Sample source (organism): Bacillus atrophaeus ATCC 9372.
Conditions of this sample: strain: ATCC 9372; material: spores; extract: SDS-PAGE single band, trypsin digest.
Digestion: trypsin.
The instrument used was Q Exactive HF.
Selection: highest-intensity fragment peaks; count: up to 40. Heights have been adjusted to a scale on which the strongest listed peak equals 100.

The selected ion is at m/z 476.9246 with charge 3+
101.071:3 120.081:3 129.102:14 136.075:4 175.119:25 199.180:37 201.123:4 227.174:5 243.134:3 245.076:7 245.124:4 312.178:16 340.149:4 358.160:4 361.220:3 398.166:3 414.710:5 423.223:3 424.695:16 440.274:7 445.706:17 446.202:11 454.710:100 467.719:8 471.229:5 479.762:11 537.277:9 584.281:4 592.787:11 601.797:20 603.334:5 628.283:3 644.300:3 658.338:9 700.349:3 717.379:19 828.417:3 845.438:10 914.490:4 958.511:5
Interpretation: LLEDLQNYKHR (high)
Modified residues: none | Elemental formula: C63H101N19O19 | Theoretical neutral mass: 1427.7521 Da | Precursor mass error: -0.1 ppm | Share of listed intensity explained: 53% | Bonds covered: 10 of 10 | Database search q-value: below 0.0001 | Protein: YugK (BATR1942_13525, A0ABM5M0D3) | Position in protein: 231-241 | Species: Bacillus atrophaeus | Precursor neutral mass: 1427.752 Da
Matched peaks: {"imm(Q)": 101.07, "imm(Y)": 136.08, "y_1": 175.12, "a_2": 199.18, "b_2": 227.17, "LE internal": 243.13, "ED internal": 245.08, "y_2": 312.18, "LED-H2O internal": 340.15, "LED internal": 358.16, "y_6-NH3 2+": 414.71, "y_6 2+": 423.22, "y_3": 440.27, "y_7 2+": 479.76, "y_8 2+": 537.28, "y_9-H2O 2+": 592.79, "y_9 2+": 601.80, "y_4": 603.33, "y_10 2+": 658.34, "y_5-NH3": 700.35, "y_5": 717.38, "y_6-NH3": 828.42, "y_6": 845.44, "y_7": 958.51}